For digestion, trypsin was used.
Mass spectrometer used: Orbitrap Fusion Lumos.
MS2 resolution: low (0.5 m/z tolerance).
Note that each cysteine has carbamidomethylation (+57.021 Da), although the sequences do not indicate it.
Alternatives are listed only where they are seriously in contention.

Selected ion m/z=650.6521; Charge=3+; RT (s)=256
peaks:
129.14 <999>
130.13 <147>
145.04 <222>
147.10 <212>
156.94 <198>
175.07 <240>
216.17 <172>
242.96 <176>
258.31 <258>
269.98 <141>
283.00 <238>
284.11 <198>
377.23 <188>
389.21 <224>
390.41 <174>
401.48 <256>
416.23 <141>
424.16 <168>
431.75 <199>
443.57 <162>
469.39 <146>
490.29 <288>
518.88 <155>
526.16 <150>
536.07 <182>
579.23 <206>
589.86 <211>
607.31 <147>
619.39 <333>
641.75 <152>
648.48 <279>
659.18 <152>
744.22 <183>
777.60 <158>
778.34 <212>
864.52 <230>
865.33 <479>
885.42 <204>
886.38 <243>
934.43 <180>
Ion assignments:
- 147.10: y1 +K
- 389.21: y3 +LE
- 490.29: y4 +T
- 619.39: y5 +E
- 864.52: y8 +SGT
- 145.04: b2 +GS
- 885.42: b11
- 129.14: y1-H2O
- 934.43: y9-NH3
Likeliest peptide: GSKPGGVGTGSGGSSGTETLEK
Match probability: 90%
Next best: none
Molecular formula: C78H132N24O34
Monoisotopic mass: 1948.9338 Da
Explained intensity: 32%
Measured neutral mass: 1948.934 Da
Order taken from the database: G1-S2, K3-S11, G12-S14, S15-T17, L20-E21